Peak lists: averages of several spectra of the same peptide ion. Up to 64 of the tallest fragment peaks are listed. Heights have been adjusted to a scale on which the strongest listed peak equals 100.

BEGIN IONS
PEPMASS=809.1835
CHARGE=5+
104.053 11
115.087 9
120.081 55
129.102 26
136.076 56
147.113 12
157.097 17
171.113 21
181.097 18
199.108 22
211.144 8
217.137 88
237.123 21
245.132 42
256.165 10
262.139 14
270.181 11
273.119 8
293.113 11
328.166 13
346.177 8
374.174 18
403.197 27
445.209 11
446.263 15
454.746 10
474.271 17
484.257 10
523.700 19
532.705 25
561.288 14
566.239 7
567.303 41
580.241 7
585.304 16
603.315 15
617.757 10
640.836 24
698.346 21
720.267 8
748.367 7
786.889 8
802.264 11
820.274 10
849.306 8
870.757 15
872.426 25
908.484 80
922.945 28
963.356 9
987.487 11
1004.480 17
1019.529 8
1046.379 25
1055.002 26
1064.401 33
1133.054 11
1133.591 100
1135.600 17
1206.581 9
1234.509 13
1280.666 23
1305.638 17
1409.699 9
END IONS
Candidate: MIEAC[+57.0215]DENTIGVVPTFGVTYTGNYEFPQPLHDALDK
Confidence: almost certain, 99%
PTMs: carbamidomethylation on C5; Elemental formula: C180H269N43O59S2; Calculated mass: 4040.8812 Da; Explained intensity: 83%; Bond coverage: 25 of 35; Residues whose order the peaks leave open: M1-I2, C5-D6, I10-G11, P14-T15, G17-V18, G22-N23, P27-Q28, P29-L30, A33-L34
Fragment annotation: immonium M at 104.05, immonium F at 120.08, y1-H2O at 129.10, immonium Y at 136.08, y1 at 147.11, internal GV at 157.10, internal IG at 171.11, internal PT-H2O at 181.10, internal PT at 199.11, internal PL at 211.14, a2 at 217.14, b2 at 245.13, internal GVV at 256.17, y2 at 262.14, internal IGV at 270.18, internal TGN at 273.12, internal YE at 293.11, internal PTF-H2O at 328.17, internal PTF at 346.18, b3 at 374.17, internal PTFG at 403.20, b4 at 445.21, y4 at 446.26, y8²⁺ at 454.75, y5 at 561.29, y10²⁺ at 567.30, internal PTFGVT at 603.32, y11²⁺ at 640.84, y6 at 698.35, b6 at 720.27, y13²⁺ at 786.89, b7 at 849.31, y23³⁺ at 870.76, y15²⁺ at 872.43, y8 at 908.48, y16²⁺ at 922.95, b8 at 963.36, y17²⁺ at 1004.48, y18²⁺ at 1055.00, b9 at 1064.40, y20²⁺ at 1133.05, y10 at 1133.59, y21²⁺ at 1206.58, b11 at 1234.51, y11 at 1280.67, y23²⁺ at 1305.64, y12 at 1409.70

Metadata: The biological material was derived from Escherichia coli. The spectra were recorded with HCD fragmentation.